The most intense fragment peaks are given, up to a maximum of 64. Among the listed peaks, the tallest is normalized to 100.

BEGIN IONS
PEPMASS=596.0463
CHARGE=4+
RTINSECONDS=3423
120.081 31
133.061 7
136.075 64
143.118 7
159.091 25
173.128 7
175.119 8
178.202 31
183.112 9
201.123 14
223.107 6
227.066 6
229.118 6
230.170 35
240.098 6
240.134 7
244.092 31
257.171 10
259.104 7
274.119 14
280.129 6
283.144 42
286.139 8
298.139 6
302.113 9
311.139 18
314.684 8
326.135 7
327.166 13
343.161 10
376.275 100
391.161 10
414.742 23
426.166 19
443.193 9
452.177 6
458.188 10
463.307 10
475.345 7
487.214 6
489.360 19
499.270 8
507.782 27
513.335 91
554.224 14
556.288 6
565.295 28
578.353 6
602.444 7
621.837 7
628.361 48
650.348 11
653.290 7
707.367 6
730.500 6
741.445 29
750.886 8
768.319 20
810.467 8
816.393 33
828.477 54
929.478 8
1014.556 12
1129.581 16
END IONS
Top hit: YFDQVDISNGLDWSLDHK(+229.16)
Confidence: firm, 99%
Chemical formula: C105[13C]4H158N25[15N]O34; Theoretical neutral mass: 2380.1538 Da; Matched intensity: 80%; Backbone bonds with an ion: 16 of 17; From protein: Regucalcin (Rgn, Q64374); Protein positions: 146-163; Protein's organism: Mus musculus; Neutral mass: 2380.156 Da; Order not fixed by the main ion series: Y1-F2
Peak labels: 376.275 = y1, 513.335 = y2, 257.171 = y2^2, 628.361 = y3, 314.684 = y3^2, 741.445 = y4, 828.477 = y5, 414.742 = y5^2, 1014.556 = y6, 507.782 = y6^2, 1129.581 = y7, 565.295 = y7^2, 621.837 = y8^2, 650.348 = y9^2, 707.367 = y10^2, 750.886 = y11^2, 311.139 = b2, 426.166 = b3, 554.224 = b4, 653.290 = b5, 768.319 = b6, 810.467 = y5-H2O, 499.270 = y6-NH3^2, 556.288 = y7-H2O^2, 283.144 = a2, 173.128 = internal IS-CO, 183.112 = internal IS-H2O, 201.123 = internal IS, 229.118 = internal DI, 244.092 = internal DQ, 259.104 = internal SNG, 274.119 = internal WS, 286.139 = internal GLD, 302.113 = internal DW, 343.161 = internal DQV, 391.161 = internal FDQ, 458.188 = internal DQVD, 120.081 = F immonium, 136.075 = Y immonium, 159.091 = W immonium, 230.170 = cleaved tag

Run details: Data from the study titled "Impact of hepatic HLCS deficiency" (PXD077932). The origin of the sample is Mus musculus. Recorded for this sample: run type: fraction series; material: liver; genotype: Hlcs floxed; time: 24 h fasted; tmt mix: eGFP-injected control and iCre-injected Hlcs liver knockout; fraction: 1. Proteolytic enzyme: trypsin. Mass spectrometer: Orbitrap Fusion Lumos. Fragmentation method: HCD.